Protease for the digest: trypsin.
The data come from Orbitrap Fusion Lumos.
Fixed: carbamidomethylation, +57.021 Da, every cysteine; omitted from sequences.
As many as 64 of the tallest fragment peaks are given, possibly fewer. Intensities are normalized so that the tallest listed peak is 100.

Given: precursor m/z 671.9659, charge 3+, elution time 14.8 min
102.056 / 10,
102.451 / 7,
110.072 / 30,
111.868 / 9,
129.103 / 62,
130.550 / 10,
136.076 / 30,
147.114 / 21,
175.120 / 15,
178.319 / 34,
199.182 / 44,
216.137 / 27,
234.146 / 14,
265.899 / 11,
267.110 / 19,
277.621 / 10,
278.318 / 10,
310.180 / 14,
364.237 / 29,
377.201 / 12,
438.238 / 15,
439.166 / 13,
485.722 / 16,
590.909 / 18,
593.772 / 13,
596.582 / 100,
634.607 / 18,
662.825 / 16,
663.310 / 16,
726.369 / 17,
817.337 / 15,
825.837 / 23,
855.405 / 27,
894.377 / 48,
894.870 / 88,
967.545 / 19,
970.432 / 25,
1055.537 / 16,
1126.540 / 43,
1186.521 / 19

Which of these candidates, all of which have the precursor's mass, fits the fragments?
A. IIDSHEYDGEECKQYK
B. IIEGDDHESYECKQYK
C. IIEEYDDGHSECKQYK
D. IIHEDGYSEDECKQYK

D
How many b and y ions match? 6 for A, 6 for B, 6 for C and 11 for D.

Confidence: firm, 99%
Fragment ions:
ion	m/z
imm(E)	102.056
imm(H)	110.072
y1-H2O	129.103
imm(Y)	136.076
y1	147.114
a2	199.182
y2	310.180
b3	364.237
y3	438.238
y7^2	485.722
y14^3	596.582
y5	726.369
y13-NH3^2	817.337
y13^2	825.837
y6	855.405
y14^2	894.377
y7	970.432
y9	1186.521